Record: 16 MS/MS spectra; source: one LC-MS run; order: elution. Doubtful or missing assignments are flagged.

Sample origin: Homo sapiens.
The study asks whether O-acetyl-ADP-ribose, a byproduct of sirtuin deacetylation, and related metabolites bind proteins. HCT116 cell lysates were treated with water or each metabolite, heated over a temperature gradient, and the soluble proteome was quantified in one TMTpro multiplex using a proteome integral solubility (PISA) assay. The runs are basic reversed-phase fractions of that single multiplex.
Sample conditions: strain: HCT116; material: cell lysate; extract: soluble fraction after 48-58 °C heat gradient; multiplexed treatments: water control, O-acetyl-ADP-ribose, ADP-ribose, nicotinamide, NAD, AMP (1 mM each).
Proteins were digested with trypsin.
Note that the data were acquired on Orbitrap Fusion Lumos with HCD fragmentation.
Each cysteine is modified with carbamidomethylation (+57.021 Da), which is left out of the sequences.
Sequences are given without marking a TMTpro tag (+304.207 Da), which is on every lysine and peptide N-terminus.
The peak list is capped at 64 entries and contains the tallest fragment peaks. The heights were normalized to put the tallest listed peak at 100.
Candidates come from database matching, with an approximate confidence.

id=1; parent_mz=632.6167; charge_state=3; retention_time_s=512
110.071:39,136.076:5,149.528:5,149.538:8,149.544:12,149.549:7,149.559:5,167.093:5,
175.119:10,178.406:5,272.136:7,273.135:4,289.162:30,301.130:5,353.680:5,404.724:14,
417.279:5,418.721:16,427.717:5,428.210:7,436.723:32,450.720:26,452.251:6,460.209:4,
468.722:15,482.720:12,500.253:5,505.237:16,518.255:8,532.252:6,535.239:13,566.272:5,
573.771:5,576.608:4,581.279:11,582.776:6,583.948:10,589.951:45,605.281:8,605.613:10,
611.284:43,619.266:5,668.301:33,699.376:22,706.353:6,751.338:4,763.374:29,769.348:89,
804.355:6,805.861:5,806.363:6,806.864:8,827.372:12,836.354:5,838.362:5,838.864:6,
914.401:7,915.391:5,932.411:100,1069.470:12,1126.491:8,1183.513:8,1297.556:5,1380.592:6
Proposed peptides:
* M[+15.9949]M[+15.9949]NGGHYTYSENR [99%]
Peak identities:
110.071	imm H
136.076	imm Y
175.119	y1+
272.136	y2-NH3+
273.135	internal-HY-CO
289.162	y2+
301.130	internal-HY
452.251	b1+
482.720	b6++
505.237	y4+
535.239	y8++
581.279	b2-H2O+
611.284	parent-CH4SO+++
668.301	y5+
706.353	b4-CH4SO+
751.338	y6-H2O+
763.374	b5-CH4SO+
769.348	y6+
827.372	b5+
914.401	y7-H2O+
915.391	y7-NH3+
932.411	y7+
1069.470	y8+
1126.491	y9+
1183.513	y10+
1297.556	y11+
1380.592	y12-CH4SO+

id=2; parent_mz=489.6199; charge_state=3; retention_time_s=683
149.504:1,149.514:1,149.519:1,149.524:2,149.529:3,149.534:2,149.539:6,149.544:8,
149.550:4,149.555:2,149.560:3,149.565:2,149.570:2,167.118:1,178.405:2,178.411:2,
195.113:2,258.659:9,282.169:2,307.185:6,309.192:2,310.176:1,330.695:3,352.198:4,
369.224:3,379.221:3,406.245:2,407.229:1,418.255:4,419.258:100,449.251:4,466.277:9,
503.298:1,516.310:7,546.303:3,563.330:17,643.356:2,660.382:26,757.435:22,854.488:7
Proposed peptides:
* GGPPPPPPPPPR [99%]
Peak identities:
167.118	internal-PP-CO
195.113	internal-PP
282.169	y5++
330.695	y6++
352.198	y3-NH3+
369.224	y3+
379.221	y7++
419.258	b2+
449.251	y4-NH3+
466.277	y4+
516.310	b3+
546.303	y5-NH3+
563.330	y5+
643.356	y6-NH3+
660.382	y6+
757.435	y7+
854.488	y8+

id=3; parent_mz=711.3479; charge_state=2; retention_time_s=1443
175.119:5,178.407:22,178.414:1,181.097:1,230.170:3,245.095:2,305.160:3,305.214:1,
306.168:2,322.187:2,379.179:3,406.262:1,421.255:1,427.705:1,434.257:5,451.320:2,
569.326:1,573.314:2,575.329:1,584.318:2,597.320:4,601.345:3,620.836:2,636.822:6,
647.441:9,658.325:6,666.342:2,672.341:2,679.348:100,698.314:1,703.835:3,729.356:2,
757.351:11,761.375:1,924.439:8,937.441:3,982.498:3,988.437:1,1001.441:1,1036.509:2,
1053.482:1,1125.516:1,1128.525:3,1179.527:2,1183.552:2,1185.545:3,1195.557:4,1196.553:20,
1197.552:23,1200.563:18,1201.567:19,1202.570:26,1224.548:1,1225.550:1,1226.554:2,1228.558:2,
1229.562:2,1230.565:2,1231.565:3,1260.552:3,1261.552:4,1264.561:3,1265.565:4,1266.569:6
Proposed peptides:
* EYCPM[+15.9949]VFR [90%]
Peak identities:
175.119	y1+
305.160	y2-NH3+
305.214	tag ion
322.187	y2+
406.262	a1+
421.255	y3+
434.257	b1+
569.326	a2+
597.320	b2+
601.345	y5-CH4SO+
679.348	parent-CH4SO++
729.356	a3+
757.351	b3+
761.375	y6-CH4SO+
924.439	y7-CH4SO+
937.441	b5-CH4SO+
988.437	y7+
1001.441	b5+
1036.509	b6-CH4SO+
1229.562	b7-H2O+
1230.565	b7-H2O+ isotope
1231.565	b7-H2O+ 2nd isotope

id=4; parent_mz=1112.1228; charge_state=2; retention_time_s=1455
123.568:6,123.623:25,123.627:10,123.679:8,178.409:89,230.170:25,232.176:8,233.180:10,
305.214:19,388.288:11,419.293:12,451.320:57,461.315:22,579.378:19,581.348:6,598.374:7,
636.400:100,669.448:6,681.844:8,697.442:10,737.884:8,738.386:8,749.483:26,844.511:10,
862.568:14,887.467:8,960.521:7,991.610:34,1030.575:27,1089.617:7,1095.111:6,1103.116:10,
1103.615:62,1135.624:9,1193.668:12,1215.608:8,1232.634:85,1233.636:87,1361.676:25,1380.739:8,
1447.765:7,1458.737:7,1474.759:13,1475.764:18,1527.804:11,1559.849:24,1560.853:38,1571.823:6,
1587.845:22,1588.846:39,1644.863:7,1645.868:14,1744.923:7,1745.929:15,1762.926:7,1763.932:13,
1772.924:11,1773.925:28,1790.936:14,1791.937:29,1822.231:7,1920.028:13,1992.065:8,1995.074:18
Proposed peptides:
* RHVFGESDELIGQK [99%]
Peak identities:
305.214	tag ion
451.320	y1+
461.315	b1+
579.378	y2+
581.348	b2-NH3+
598.374	b2+
636.400	y3+
669.448	a3+
697.442	b3+
737.884	b10++
738.386	b10++ isotope
749.483	y4+
844.511	b4+
862.568	y5+
991.610	y6+
1030.575	b6+
1089.617	y7-NH3+
1103.116	parent-H2O++
1103.615	parent-NH3++
1193.668	y8+
1215.608	b8-NH3+
1232.634	b8+
1233.636	b8+ isotope
1361.676	b9+
1474.759	b10+
1475.764	b10+ isotope
1559.849	a11+
1560.853	a11+ isotope
1587.845	b11+
1588.846	b11+ isotope
1644.863	b12+
1645.868	b12+ isotope
1744.923	y13-H2O+
1762.926	y13+
1763.932	y13+ isotope
1772.924	b13+

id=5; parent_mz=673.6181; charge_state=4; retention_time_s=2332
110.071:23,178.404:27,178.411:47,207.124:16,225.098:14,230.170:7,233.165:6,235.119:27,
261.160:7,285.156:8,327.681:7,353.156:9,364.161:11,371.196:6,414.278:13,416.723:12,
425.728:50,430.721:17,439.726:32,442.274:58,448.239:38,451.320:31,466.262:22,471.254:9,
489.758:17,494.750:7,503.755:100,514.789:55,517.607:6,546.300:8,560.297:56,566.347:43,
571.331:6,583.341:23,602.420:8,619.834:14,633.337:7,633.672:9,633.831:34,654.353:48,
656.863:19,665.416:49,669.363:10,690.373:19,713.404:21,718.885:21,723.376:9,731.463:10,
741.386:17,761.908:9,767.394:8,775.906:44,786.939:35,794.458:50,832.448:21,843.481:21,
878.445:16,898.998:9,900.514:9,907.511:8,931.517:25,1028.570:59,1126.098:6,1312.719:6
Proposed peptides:
* HPDSHQLFIGNLPHEVDK [99%]
Peak identities:
110.071	imm H
207.124	internal-PH-CO
225.098	internal-SH
235.119	internal-PH
261.160	b2-H2O++
285.156	internal-IGN
327.681	b3++
353.156	internal-SHQ
364.161	internal-PHE
371.196	b4++
414.278	a1+
430.721	b5-H2O++
439.726	b5++
442.274	b1+
451.320	y1+
466.262	y5++
494.750	b6-H2O++
503.755	b6++
514.789	y6++
517.607	b11+++
560.297	b7++
566.347	y2+
571.331	y7++
619.834	y8-NH3++
633.337	b14+++
633.672	b14+++ isotope
633.831	b8++
654.353	b3+
656.863	y9++
665.416	y3+
669.363	parent-NH3++++
690.373	b9++
713.404	y10++
718.885	b10++
723.376	b4-H2O+
741.386	b4+
767.394	b11-NH3++
775.906	b11++
786.939	y11++
794.458	y4+
832.448	b12++
843.481	y12++
878.445	b5+
898.998	y13-NH3++
907.511	y13++
931.517	y5+
1028.570	y6+
1312.719	y9+

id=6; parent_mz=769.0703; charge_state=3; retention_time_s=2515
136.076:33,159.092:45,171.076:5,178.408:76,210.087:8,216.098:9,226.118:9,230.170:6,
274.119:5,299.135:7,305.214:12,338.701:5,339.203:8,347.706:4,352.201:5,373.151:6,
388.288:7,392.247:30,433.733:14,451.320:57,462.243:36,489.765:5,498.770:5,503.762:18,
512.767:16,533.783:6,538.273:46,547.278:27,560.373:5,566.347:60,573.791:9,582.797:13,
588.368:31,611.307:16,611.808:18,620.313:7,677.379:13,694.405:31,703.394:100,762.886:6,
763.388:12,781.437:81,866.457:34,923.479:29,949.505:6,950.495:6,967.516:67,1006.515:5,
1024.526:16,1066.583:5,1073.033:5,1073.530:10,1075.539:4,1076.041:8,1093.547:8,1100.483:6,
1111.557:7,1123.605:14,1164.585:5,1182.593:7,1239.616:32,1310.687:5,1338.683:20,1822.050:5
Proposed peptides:
* SPVDYGTSAGVWSQDK [99%]
Peak identities:
136.076	imm Y
159.092	imm W
216.098	internal-SQ
274.119	internal-WS
305.214	tag ion
338.701	y3-H2O++
347.706	y3++
392.247	b1+
451.320	y1+
560.373	a3+
566.347	y2+
588.368	b3+
677.379	y3-NH3+
694.405	y3+
703.394	b4+
763.388	parent-NH3+++
781.437	y4+
866.457	b5+
923.479	b6+
949.505	y5-H2O+
950.495	y5-NH3+
967.516	y5+
1006.515	b7-H2O+
1024.526	b7+
1066.583	y6+
1093.547	b8-H2O+
1111.557	b8+
1123.605	y7+
1164.585	b9-H2O+
1182.593	b9+
1239.616	b10+
1310.687	a11+
1338.683	b11+

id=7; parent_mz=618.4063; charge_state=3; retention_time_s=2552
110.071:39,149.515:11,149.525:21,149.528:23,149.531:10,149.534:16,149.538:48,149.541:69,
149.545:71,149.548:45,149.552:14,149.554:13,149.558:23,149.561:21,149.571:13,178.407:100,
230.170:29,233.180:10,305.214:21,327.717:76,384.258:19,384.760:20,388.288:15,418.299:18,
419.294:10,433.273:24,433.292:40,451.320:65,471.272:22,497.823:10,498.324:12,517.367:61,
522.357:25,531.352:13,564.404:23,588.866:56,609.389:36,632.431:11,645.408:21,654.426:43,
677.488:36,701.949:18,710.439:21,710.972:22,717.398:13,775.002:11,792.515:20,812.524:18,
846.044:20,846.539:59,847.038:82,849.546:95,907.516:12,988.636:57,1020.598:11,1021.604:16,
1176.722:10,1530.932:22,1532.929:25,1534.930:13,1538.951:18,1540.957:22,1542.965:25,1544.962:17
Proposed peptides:
* QKPVDLLK [99%]
Peak identities:
305.214	tag ion
433.273	b1+
433.292	b2++
451.320	y1+
531.352	b4++
564.404	y2+
588.866	b5++
645.408	b6++
677.488	y3+
701.949	b7++
710.972	y7++
792.515	y4+
988.636	y6+
1176.722	b5+

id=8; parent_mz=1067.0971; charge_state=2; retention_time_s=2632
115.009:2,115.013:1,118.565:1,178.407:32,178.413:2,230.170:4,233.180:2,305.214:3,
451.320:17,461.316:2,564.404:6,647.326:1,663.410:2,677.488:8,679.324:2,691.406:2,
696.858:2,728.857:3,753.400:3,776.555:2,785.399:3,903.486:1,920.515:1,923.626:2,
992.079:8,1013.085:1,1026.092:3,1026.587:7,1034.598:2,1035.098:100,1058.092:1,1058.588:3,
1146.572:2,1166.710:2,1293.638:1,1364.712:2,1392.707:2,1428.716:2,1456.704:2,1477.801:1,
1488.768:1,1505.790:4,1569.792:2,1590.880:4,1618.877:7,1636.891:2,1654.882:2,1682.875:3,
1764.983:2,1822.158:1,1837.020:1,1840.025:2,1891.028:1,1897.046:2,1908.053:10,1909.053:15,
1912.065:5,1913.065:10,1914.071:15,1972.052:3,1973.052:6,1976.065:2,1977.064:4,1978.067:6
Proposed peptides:
* RTEM[+15.9949]ENEFVLIK [99%]
Peak identities:
305.214	tag ion
451.320	y1+
461.316	b1+
564.404	y2+
663.410	a3+
677.488	y3+
679.324	b8++
691.406	b3+
728.857	b9++
776.555	y4+
785.399	b10++
903.486	b5-CH4SO+
923.626	y5+
1035.098	parent-CH4SO++
1058.092	parent-H2O++
1058.588	parent-NH3++
1146.572	b7-CH4SO+
1166.710	y7+
1293.638	b8-CH4SO+
1392.707	b9-CH4SO+
1428.716	a9+
1456.704	b9+
1505.790	b10-CH4SO+
1569.792	b10+
1618.877	b11-CH4SO+
1654.882	y11-H2O+
1682.875	b11+

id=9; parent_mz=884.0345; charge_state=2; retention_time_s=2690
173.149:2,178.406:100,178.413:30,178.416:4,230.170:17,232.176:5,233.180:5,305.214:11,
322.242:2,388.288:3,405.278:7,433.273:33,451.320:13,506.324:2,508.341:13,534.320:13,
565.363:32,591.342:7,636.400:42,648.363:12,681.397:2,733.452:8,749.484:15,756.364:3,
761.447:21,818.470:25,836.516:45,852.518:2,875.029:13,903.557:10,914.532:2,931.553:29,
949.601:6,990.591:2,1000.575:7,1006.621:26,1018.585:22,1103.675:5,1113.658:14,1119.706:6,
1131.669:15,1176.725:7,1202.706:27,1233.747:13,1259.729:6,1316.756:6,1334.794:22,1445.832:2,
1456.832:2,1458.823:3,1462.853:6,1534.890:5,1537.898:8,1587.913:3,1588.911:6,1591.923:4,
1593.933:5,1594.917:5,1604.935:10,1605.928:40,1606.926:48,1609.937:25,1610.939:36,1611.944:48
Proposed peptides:
* QTGGLGISIAGGK [99%]
Peak identities:
305.214	tag ion
405.278	a1+
433.273	b1+
451.320	y1+
506.324	a2+
508.341	y2+
534.320	b2+
565.363	y3+
591.342	b3+
636.400	y4+
648.363	b4+
733.452	a5+
749.484	y5+
761.447	b5+
818.470	b6+
836.516	y6+
875.029	parent-H2O++
903.557	a7+
914.532	b7-NH3+
931.553	b7+
949.601	y7+
990.591	a8+
1000.575	b8-H2O+
1006.621	y8+
1018.585	b8+
1103.675	a9+
1113.658	b9-H2O+
1119.706	y9+
1131.669	b9+
1176.725	y10+
1202.706	b10+
1233.747	y11+
1259.729	b11+
1316.756	b12+
1334.794	y12+

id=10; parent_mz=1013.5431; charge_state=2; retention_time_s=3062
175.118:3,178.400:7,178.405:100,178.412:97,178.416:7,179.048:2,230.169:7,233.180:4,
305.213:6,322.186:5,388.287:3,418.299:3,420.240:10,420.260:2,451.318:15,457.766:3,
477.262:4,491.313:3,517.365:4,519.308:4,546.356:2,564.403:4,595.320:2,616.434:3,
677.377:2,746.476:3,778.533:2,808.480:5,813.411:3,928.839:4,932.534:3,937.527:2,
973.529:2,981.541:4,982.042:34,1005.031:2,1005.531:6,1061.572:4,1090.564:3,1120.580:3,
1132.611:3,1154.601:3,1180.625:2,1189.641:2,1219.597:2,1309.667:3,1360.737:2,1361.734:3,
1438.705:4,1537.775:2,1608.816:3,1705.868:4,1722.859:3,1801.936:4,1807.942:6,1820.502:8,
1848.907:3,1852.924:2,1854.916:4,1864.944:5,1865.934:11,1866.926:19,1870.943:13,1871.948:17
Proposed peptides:
* DVM[+15.9949]FYLETQQK [90%]
Peak identities:
305.213	tag ion
420.240	b1+
451.318	y1+
491.313	a2+
519.308	b2+
808.480	y4+
813.411	b4+
937.527	y5+
981.541	parent-CH4SO++
1005.031	parent-NH3++
1154.601	b7-CH4SO+
1360.737	y8+
1361.734	y8+ isotope

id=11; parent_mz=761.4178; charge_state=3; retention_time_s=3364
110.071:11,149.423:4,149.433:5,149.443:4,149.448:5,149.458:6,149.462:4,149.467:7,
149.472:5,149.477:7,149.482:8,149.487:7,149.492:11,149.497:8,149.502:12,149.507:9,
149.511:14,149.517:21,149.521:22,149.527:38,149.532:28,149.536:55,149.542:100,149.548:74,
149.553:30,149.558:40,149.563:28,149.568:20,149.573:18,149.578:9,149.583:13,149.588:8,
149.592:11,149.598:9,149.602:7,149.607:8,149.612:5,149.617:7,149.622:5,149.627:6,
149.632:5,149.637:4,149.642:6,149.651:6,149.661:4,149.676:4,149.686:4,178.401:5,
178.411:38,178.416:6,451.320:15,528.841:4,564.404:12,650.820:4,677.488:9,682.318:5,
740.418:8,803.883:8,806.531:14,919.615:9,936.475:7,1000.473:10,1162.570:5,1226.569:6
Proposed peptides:
* DFM[+15.9949]ATNPEHLEILK [90%]
Peak identities:
110.071	imm H
451.320	y1+
528.841	y6++
564.404	y2+
677.488	y3+
682.318	b9++
806.531	y4+
919.615	y5+
936.475	b6-CH4SO+
1000.473	b6+
1162.570	b8-CH4SO+
1226.569	b8+

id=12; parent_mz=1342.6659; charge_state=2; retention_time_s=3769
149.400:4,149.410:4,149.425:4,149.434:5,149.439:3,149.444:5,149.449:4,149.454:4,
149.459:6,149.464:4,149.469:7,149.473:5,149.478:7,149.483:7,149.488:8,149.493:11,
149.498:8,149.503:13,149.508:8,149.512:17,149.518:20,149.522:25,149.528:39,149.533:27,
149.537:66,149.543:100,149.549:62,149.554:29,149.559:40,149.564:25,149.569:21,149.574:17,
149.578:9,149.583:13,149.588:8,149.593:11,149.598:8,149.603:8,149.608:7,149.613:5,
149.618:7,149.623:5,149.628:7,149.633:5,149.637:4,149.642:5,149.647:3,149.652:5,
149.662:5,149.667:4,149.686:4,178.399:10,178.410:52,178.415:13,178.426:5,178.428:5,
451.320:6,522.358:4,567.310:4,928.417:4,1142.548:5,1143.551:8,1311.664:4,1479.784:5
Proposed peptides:
* FDSNCITPGTEFM[+15.9949]DNLAK [90%]
Peak identities:
451.320	y1+
522.358	y2+
567.310	b2+
928.417	b5+
1142.548	b7+
1143.551	b7+ isotope

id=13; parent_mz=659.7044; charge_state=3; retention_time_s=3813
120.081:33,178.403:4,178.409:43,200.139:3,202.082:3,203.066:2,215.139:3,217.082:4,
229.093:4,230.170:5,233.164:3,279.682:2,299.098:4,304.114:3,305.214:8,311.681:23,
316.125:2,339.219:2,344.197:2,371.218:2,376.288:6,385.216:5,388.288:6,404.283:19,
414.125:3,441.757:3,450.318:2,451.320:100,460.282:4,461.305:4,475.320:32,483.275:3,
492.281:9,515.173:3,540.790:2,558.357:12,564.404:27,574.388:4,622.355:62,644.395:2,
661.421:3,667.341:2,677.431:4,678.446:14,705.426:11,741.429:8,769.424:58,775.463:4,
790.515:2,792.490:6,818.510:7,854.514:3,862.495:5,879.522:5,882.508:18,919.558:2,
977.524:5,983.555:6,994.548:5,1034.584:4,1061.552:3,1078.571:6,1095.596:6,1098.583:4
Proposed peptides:
* VAM[+15.9949]FLTDSNNIK [99%]
Peak identities:
120.081	imm F
202.082	internal-SN
203.066	internal-DS
215.139	internal-LT
217.082	internal-TD
229.093	internal-NN
304.114	internal-TDS
305.214	tag ion
316.125	internal-SNN
376.288	a1+
404.283	b1+
451.320	y1+
475.320	b2+
558.357	b3-CH4SO+
564.404	y2+
622.355	b3+
661.421	y3-NH3+
678.446	y3+
705.426	b4-CH4SO+
741.429	a4+
769.424	b4+
775.463	y4-NH3+
792.490	y4+
818.510	b5-CH4SO+
854.514	a5+
862.495	y5-NH3+
879.522	y5+
882.508	b5+
919.558	b6-CH4SO+
977.524	y6-NH3+
983.555	b6+
994.548	y6+
1034.584	b7-CH4SO+
1078.571	y7-NH3+
1095.596	y7+
1098.583	b7+

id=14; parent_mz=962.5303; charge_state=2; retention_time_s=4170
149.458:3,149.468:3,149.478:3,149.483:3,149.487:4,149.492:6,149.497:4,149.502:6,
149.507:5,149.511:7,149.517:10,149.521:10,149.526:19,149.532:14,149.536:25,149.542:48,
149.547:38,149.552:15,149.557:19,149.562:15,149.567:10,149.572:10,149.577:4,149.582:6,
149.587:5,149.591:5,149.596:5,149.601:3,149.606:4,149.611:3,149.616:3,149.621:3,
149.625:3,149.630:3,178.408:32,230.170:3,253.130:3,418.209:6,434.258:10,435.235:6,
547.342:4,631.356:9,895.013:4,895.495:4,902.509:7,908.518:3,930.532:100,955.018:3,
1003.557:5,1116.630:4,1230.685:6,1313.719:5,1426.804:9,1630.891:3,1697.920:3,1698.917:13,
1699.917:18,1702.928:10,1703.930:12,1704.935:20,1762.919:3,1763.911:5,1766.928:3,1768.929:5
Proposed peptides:
* ELM[+15.9949]NLTGTIPVPYR [90%]
Peak identities:
418.209	y3-NH3+
434.258	b1+
435.235	y3+
547.342	b2+
631.356	y5+
902.509	y8+
930.532	parent-CH4SO++
1003.557	y9+
1230.685	y11+
1313.719	y12-CH4SO+
1426.804	y13-CH4SO+

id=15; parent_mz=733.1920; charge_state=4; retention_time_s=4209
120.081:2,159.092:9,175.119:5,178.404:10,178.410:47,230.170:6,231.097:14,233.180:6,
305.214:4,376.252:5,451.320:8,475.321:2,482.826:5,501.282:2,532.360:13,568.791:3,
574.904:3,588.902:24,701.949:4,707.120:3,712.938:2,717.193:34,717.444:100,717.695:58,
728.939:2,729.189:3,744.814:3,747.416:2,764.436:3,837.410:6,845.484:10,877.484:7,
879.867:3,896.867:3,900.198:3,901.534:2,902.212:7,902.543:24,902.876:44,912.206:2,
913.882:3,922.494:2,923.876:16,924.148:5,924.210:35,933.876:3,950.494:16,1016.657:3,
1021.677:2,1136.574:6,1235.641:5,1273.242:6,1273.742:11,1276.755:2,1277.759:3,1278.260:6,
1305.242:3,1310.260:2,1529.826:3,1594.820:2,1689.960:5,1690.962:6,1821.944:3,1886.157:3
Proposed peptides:
* AVGKVIPELNGKLTGM[+15.9949]AFR [90%]
Peak identities:
120.081	imm F
175.119	y1+
305.214	tag ion
376.252	b1+
475.321	b2+
482.826	b4++
532.360	b5++
588.902	b6++
701.949	b8++
707.120	b12+++
717.193	parent-CH4SO++++
717.444	parent-CH4SO++++ isotope
717.695	parent-CH4SO++++ 2nd isotope
728.939	parent-NH3++++
729.189	parent-NH3++++ isotope
744.814	b13+++
747.416	y7-CH4SO+
764.436	y11++
845.484	y13-CH4SO++
877.484	y13++
1277.759	y18++
1278.260	y18++ isotope
1689.960	y13-CH4SO+
1690.962	y13-CH4SO+ isotope

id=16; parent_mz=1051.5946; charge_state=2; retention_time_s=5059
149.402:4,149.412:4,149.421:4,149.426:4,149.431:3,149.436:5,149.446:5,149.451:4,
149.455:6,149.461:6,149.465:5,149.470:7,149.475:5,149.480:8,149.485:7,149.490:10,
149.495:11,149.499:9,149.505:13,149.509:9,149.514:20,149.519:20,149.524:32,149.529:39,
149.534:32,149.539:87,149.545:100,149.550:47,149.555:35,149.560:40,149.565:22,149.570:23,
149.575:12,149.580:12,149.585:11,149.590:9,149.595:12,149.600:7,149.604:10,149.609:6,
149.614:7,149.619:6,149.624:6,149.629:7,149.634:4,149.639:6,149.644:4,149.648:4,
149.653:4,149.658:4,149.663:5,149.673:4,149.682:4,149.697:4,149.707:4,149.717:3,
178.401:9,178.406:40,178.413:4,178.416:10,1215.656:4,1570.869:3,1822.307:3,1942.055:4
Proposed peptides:
* EVIELPLTNPELFQR [60%]
Peak identities: no assignments